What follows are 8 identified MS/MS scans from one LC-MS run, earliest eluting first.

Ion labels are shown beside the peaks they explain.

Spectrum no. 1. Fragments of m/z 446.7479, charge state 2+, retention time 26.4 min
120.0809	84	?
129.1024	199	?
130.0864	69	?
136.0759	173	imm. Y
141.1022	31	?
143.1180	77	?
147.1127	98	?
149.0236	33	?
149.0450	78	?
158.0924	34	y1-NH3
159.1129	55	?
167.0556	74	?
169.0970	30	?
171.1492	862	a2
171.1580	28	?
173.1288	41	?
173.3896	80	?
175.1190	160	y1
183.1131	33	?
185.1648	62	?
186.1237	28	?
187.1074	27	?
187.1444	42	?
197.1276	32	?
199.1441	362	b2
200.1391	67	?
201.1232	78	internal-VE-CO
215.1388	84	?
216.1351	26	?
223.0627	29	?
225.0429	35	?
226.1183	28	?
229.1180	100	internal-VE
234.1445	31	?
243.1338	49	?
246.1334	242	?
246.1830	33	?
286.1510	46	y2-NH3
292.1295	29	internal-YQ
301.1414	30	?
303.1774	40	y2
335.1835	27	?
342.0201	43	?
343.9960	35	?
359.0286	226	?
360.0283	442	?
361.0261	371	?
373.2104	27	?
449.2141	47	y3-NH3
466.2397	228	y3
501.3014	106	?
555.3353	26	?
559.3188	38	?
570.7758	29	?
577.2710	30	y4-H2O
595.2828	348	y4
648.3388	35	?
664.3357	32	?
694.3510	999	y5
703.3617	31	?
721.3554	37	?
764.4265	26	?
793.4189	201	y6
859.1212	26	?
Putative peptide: VVVEYQR [firm, 99%]

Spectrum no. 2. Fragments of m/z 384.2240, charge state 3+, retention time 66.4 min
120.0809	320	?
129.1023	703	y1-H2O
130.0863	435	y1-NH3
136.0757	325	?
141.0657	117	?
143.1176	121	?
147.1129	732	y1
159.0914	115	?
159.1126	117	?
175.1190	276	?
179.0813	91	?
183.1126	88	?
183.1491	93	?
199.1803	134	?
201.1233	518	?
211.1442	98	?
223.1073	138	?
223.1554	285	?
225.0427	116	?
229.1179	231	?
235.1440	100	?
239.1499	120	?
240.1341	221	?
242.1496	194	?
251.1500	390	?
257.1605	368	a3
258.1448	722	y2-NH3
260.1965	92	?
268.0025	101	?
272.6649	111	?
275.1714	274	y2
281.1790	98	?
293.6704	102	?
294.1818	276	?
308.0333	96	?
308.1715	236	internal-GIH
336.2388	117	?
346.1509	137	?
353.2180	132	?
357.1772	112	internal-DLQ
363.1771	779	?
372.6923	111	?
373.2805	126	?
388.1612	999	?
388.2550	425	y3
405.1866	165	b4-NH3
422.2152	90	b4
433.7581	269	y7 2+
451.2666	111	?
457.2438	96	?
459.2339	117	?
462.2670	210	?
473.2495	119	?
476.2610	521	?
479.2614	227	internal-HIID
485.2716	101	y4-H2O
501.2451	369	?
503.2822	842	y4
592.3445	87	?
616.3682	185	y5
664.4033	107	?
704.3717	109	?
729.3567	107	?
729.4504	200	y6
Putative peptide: NGIHIIDLQK [firm, 99%]

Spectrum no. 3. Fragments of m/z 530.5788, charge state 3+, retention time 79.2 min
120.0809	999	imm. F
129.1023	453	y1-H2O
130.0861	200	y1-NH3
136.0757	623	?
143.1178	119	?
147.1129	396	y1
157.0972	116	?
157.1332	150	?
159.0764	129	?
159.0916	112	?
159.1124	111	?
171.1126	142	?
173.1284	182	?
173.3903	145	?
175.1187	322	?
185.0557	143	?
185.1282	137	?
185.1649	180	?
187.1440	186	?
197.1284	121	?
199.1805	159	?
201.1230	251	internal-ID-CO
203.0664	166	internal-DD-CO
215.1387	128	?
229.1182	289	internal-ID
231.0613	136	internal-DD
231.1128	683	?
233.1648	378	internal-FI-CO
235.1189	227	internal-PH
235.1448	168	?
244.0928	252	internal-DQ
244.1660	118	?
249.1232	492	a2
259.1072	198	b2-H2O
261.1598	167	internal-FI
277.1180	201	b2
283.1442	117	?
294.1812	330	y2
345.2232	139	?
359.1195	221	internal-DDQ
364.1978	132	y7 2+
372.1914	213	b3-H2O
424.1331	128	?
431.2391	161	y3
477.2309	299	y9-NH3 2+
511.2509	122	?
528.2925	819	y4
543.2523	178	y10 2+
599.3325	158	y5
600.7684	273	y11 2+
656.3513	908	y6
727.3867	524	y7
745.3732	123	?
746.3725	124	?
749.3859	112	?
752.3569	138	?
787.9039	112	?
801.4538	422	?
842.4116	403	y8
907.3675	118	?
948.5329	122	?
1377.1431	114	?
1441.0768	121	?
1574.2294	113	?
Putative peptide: EFIDDQDAGAPHFK [firm, 99%]

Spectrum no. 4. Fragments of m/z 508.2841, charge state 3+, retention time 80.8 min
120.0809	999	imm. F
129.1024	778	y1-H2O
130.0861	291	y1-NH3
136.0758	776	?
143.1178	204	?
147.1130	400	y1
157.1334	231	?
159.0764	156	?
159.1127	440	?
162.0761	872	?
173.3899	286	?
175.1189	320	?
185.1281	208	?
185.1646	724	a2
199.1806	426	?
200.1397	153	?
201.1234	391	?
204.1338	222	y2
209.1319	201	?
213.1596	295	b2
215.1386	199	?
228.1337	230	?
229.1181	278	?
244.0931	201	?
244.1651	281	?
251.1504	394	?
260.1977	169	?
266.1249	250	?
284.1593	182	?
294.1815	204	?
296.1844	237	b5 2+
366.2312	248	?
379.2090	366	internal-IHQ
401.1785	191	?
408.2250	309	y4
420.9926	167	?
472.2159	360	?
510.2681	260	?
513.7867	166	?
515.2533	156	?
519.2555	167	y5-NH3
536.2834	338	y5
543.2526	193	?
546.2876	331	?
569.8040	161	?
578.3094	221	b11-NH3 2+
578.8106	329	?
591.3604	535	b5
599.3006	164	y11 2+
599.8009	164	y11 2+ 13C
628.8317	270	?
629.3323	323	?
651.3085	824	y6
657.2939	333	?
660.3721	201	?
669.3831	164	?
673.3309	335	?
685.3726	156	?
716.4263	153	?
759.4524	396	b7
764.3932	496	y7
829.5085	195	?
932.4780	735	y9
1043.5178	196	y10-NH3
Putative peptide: VLIHQPAIDQGFGK [firm, 99%]

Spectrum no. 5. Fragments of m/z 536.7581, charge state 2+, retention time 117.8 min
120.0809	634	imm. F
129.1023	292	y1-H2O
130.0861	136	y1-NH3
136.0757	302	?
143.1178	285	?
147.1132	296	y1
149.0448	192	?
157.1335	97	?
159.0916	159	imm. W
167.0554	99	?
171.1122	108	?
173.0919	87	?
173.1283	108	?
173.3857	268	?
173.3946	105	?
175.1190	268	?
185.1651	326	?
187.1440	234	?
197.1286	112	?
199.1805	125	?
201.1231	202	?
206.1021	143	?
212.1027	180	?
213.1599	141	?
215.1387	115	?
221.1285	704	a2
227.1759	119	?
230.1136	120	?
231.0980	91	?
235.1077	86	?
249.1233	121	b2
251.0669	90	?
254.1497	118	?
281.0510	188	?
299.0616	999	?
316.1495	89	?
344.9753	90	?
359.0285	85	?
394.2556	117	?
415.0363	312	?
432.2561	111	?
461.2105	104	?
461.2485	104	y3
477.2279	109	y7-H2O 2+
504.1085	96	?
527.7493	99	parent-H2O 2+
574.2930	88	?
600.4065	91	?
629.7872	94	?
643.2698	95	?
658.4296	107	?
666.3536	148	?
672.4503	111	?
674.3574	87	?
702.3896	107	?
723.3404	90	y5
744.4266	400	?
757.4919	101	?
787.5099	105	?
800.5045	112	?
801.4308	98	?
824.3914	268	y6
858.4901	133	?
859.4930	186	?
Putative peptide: TFTDFWQK [good, 90%]

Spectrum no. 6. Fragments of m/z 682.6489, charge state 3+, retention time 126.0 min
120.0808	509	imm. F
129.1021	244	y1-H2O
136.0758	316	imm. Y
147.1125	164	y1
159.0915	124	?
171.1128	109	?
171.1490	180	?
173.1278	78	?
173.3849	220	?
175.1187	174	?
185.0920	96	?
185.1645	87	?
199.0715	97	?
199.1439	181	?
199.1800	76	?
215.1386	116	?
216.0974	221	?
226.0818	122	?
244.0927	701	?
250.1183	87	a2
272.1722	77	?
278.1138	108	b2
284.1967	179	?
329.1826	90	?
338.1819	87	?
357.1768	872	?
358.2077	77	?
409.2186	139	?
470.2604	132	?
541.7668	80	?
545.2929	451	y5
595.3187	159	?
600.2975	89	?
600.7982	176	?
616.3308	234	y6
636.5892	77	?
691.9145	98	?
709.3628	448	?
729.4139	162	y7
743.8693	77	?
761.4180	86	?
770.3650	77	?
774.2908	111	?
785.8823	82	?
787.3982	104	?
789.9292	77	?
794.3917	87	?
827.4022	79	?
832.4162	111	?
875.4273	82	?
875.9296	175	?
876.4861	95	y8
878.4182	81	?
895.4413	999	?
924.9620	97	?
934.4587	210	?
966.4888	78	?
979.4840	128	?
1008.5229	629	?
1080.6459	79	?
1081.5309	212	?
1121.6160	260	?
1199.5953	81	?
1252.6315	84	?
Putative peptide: NYTPYEGDETFLAPATEK [good, 90%]

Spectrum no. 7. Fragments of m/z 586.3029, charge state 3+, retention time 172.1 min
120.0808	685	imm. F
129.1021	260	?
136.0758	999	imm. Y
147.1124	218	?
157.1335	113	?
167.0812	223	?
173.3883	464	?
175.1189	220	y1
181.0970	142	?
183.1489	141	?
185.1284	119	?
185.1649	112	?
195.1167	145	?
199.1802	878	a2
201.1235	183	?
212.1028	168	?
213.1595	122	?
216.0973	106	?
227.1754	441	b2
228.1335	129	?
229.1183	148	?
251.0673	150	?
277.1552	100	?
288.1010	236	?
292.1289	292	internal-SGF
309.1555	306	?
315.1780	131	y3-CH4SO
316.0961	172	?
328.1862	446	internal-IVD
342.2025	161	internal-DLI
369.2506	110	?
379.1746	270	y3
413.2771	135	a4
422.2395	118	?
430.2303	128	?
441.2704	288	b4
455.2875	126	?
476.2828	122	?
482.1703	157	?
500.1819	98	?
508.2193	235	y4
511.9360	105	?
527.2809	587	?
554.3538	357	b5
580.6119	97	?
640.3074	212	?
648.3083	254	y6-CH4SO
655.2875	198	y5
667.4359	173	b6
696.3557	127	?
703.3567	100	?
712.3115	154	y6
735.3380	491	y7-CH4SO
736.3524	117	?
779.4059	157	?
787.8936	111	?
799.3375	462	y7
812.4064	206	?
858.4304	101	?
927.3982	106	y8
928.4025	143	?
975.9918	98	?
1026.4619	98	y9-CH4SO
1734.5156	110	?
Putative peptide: LIVDLIYQSGFEGM(+15.99)R [firm, 99%]

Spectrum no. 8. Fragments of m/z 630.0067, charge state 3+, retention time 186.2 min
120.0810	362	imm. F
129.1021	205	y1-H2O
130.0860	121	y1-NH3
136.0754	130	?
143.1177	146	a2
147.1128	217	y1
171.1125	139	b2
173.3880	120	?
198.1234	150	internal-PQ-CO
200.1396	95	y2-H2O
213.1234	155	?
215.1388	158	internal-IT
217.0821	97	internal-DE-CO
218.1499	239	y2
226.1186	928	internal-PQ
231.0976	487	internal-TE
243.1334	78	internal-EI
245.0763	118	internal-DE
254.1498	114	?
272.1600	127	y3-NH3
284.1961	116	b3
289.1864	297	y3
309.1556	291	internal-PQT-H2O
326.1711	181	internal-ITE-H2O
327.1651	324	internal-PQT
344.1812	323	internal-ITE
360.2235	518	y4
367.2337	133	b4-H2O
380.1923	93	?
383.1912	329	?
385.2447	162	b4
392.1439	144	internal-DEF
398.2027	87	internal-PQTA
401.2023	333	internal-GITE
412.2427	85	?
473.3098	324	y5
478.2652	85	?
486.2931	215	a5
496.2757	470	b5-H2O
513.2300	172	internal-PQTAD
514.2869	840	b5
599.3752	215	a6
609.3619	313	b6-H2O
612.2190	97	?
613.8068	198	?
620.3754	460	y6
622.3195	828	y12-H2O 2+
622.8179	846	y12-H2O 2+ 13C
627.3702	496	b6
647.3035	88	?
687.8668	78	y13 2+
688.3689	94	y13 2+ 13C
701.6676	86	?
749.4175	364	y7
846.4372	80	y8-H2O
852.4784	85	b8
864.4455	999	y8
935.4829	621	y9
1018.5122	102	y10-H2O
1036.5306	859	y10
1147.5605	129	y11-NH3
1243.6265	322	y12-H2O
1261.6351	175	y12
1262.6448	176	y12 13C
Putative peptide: LGITEIPQTADEFIAAAK [firm, 99%]

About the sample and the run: Sample details: organism: human gut microbiota; material: fecal microbes (stool). The digestion used trypsin. Spectra were acquired by HCD fragmentation; the instrument was Orbitrap Fusion.